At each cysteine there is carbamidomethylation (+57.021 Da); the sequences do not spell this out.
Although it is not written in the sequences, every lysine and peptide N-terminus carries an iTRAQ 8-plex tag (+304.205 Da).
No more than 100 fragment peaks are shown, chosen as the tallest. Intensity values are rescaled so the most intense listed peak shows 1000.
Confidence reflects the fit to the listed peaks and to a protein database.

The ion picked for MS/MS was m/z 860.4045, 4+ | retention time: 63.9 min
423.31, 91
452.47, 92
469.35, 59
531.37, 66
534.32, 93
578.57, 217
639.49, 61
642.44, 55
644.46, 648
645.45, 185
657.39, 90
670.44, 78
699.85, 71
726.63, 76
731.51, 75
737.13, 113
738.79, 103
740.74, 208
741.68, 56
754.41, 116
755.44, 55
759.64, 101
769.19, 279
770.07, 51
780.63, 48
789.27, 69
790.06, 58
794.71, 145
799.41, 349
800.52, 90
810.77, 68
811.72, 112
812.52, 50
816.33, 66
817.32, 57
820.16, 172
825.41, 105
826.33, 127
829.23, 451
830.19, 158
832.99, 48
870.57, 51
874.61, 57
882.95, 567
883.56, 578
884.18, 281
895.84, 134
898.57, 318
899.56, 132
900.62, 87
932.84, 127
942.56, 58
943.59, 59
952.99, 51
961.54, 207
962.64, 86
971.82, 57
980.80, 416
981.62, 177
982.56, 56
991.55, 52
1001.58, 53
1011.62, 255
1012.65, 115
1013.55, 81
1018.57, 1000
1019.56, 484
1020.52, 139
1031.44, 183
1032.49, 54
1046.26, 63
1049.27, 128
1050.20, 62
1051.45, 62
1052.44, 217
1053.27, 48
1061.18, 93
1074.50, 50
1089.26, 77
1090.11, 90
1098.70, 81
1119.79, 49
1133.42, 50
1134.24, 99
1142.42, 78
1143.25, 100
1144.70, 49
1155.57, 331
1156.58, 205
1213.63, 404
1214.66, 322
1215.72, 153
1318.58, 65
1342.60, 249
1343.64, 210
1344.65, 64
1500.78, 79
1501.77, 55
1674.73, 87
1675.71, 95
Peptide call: FW[+31.9898]EVISDEHGIDPTGTYHGDSDLQLDR (fairly confident, 90%)
Modifications: dioxidation on W2
Chemical formula: C143[13C]7H220N39[15N]O53
Calculated mass: 3437.5955 Da
Mass error: -1.9 ppm
Bond coverage: 19 of 26
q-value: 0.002
From protein: Tubulin beta-5 chain (Tubb5, P69897)
Order not shown by the fragments: P13-T14, G15-T16, D20-D22, Q24-R27
Matched peaks: 452.47 is b1, 531.37 is y4, 578.57 is y10++, 642.44 is a2, 644.46 is y5, 645.45 is y5 M+1, 670.44 is b2, 738.79 is y13++, 740.74 is b9++, 769.19 is b10++, 799.41 is b3, 800.52 is b3 M+1, 825.41 is b11++, 870.57 is a4, 882.95 is b12++, 895.84 is y16++, 898.57 is b4, 899.56 is b4 M+1, 932.84 is b22+++, 961.54 is y8, 962.64 is y8 M+1, 980.80 is y18++, 1011.62 is b5, 1012.65 is b5 M+1, 1018.57 is y9, 1019.56 is y9 M+1, 1049.27 is y19++, 1061.18 is b16++, 1098.70 is b6, 1155.57 is y10, 1156.58 is y10 M+1, 1213.63 is b7, 1318.58 is y11, 1342.60 is b8, 1343.64 is b8 M+1, 1674.73 is y15, 1675.71 is y15 M+1

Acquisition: Species of origin: Rattus rattus. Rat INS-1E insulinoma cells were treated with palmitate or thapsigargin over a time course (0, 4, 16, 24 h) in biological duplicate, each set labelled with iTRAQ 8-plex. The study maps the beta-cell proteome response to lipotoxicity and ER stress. For digestion, trypsin was used. Fragment spectra were generated by CID and measured on LTQ Orbitrap Velos. Fragments were measured at unit resolution, so match them within 0.5 m/z.